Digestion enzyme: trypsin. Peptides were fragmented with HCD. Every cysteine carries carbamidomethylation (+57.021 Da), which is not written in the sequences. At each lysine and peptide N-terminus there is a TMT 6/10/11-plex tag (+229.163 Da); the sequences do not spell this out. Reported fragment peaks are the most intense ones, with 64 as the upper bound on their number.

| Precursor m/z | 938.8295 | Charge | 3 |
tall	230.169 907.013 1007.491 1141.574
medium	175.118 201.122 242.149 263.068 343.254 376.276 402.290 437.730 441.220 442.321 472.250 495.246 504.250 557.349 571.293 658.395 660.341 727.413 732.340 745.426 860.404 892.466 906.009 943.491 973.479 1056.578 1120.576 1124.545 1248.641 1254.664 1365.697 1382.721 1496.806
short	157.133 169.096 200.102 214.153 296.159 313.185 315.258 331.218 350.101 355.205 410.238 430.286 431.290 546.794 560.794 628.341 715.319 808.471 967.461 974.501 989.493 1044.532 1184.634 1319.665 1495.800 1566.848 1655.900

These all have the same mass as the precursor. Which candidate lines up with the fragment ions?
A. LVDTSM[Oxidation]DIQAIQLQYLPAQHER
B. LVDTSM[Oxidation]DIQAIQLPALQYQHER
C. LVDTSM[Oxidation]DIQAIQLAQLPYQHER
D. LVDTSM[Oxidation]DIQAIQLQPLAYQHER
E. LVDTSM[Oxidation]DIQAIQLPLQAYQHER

(B)

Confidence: firm, 99%
Interpreted peaks:
internal PA	169.096
y1	175.118
internal QA	200.102
internal IQ-CO	214.153
whole tag	230.169
internal IQ	242.149
internal M[Oxidation]D	263.068
internal IQA	313.185
a1	315.258
b1	343.254
internal SM[Oxidation]D	350.101
internal QLPA	410.238
y3	441.220
b2	442.321
b3	557.349
y9(2+)	571.293
b4	658.395
y5-NH3	715.319
b5-H2O	727.413
y5	732.340
b5	745.426
y6	860.404
b6	892.466
b7-CH4SO	943.491
y7	973.479
b7-H2O	989.493
b7	1007.491
y8	1044.532
b8-CH4SO	1056.578
b8	1120.576
y9-NH3	1124.545
y9	1141.574
b9-CH4SO	1184.634
b9	1248.641
y10	1254.664
b10	1319.665
y11-NH3	1365.697
y11	1382.721
y12	1495.800
b12-CH4SO	1496.806
y13	1566.848
b13-H2O	1655.900